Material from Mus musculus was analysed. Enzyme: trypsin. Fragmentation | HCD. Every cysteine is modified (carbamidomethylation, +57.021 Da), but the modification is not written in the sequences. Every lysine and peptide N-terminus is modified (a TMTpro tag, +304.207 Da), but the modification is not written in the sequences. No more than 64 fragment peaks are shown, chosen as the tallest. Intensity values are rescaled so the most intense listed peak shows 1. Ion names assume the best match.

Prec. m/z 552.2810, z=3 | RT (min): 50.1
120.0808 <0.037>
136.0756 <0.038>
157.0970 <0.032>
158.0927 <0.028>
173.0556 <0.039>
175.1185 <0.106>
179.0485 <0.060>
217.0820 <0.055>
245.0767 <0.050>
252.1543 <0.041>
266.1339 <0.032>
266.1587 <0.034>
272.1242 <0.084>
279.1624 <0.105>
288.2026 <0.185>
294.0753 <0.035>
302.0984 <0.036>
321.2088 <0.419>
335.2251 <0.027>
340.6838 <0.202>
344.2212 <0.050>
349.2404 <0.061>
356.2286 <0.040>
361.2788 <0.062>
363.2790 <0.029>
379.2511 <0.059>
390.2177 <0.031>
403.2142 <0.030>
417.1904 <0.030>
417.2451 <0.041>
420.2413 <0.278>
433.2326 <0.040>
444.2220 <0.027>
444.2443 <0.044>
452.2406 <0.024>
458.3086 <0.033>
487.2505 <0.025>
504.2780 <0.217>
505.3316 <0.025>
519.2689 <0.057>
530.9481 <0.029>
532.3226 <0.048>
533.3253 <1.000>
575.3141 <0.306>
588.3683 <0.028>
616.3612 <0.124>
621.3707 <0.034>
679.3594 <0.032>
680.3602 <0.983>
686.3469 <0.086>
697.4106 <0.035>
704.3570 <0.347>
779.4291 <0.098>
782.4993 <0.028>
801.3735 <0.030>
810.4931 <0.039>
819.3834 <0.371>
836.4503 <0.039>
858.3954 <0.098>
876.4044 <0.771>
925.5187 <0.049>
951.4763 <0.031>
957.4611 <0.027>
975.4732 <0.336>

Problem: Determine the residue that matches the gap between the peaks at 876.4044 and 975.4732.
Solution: Taking the difference yields 99.0688, in agreement with valine (V), residue mass 99.0684.

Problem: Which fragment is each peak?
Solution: 157.0970 [internal VG] | 158.0927 [y1-NH3] | 173.0556 [internal GD] | 175.1185 [y1] | 217.0820 [internal SE] | 245.0767 [internal DE] | 272.1242 [internal VGD] | 288.2026 [y2] | 302.0984 [internal GDE] | 417.2451 [y3] | 420.2413 [b1] | 487.2505 [y4-NH3] | 504.2780 [y4] | 505.3316 [a2] | 530.9481 [parent-CH4SO+++] | 533.3253 [b2] | 575.3141 [y5] | 616.3612 [b3-CH4SO] | 680.3602 [b3] | 686.3469 [y6-H2O] | 704.3570 [y6] | 779.4291 [b4] | 801.3735 [y7-H2O] | 819.3834 [y7] | 836.4503 [b5] | 858.3954 [y8-H2O] | 876.4044 [y8] | 951.4763 [b6] | 957.4611 [y9-H2O] | 975.4732 [y9]

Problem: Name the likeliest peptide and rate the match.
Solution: DLM[Oxidation]VGDEASELR
Match confidence: firm, 99%
Next best: none close

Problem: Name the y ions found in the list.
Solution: y1, y2, y3, y4, y5, y6, y7, y8 and y9.

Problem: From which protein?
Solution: Actin-related protein 2 (Actr2, P61161), residues 54 to 65; it is shared, with other genes numbering 1.